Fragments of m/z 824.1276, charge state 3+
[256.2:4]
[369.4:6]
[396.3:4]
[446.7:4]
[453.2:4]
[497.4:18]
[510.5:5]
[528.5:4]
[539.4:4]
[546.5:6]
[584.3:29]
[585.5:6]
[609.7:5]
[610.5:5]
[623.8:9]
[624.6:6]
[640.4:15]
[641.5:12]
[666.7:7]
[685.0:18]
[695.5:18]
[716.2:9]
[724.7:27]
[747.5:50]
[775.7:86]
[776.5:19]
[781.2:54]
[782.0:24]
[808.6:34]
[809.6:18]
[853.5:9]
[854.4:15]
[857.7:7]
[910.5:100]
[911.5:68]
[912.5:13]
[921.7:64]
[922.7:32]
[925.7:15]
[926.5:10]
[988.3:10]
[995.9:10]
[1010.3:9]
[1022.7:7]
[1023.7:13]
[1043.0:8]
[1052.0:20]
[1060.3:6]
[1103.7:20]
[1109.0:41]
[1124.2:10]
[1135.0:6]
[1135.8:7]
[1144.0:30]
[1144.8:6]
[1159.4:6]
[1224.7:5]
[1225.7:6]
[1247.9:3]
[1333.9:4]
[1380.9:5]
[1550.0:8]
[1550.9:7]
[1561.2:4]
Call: K[+8.0142]TTTVGVIIPDISNIYYSQLAR[+10.0083]
How sure: near certain, 99%
Modified residues: a heavy SILAC label on K1 and a heavy SILAC label on R22
Molecular formula: C99[13C]12H182N22[15N]6O34
Mass error: +0.5 ppm
Bond coverage: 14 of 21
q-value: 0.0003
Protein's organism: Staphylococcus aureus
Measured neutral mass: 2469.361 Da
Residues whose order the peaks leave open: K1-V5, G6-V7, P10-I12
Annotation: 256.2 (y2), 369.4 (y3), 497.4 (y4), 539.4 (b5), 584.3 (y5), 585.5 (y5+i), 623.8 (b12²⁺), 695.5 (b7), 724.7 (b14²⁺), 747.5 (y6), 775.7 (y13²⁺), 781.2 (b15²⁺), 808.6 (b8), 809.6 (b8+i), 853.5 (b16-H2O²⁺), 910.5 (y7), 911.5 (y7+i), 921.7 (b9), 922.7 (b9+i), 1023.7 (y8), 1052.0 (b19²⁺), 1144.0 (b21²⁺), 1224.7 (y10), 1333.9 (b13), 1561.2 (b15)

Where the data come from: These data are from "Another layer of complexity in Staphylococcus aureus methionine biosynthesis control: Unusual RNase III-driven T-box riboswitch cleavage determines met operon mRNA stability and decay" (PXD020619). Organism: Staphylococcus aureus subsp. aureus str. Newman. Recorded for this sample: strain: Newman; material: cells; medium: chemically defined medium without methionine; treatment: methionine addition after methionine deprivation; dose: 10 mM methionine. Proteolysis was carried out with trypsin. Expect fragment mass errors of up to 0.5 m/z.